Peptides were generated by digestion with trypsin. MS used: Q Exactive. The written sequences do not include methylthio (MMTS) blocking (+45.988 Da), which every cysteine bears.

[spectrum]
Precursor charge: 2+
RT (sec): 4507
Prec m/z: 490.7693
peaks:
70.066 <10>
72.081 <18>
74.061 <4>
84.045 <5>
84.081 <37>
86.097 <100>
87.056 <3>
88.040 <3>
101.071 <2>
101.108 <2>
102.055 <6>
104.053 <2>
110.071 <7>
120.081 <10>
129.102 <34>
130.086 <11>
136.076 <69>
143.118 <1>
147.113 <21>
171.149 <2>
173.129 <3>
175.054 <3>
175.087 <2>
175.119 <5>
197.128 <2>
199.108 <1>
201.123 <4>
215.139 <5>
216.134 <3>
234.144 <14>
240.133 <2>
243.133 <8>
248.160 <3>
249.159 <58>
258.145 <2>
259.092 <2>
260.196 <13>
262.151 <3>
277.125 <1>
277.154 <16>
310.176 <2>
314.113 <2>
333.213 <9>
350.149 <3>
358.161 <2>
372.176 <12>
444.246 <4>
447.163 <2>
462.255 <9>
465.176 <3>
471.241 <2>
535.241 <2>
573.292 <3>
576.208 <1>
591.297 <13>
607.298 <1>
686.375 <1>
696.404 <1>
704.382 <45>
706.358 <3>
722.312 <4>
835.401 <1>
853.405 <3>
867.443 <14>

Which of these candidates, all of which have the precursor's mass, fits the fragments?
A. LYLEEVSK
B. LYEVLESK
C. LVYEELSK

Choose A, LYLEEVSK. b and y ion matches: 8 for A, 5 for B and 3 for C.

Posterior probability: 0.99
Fragment ions: 72.081 [immonium V], 84.045 [immonium E-18], 84.081 [immonium K-17], 86.097 [immonium L/I], 101.108 [immonium K], 102.055 [immonium E], 129.102 [y(1)-18], 130.086 [y(1)-17], 136.076 [immonium Y], 147.113 [y(1)], 215.139 [int LE-28], 216.134 [y(2)-18], 234.144 [y(2)], 243.133 [int LE], 249.159 [a(2)], 259.092 [int EE], 277.154 [b(2)], 333.213 [y(3)], 358.161 [int EEV], 372.176 [int LEE], 444.246 [y(4)-18], 462.255 [y(4)], 471.241 [int LEEV], 535.241 [int YLEE], 573.292 [y(5)-18], 591.297 [y(5)], 686.375 [y(6)-18], 704.382 [y(6)], 867.443 [y(7)]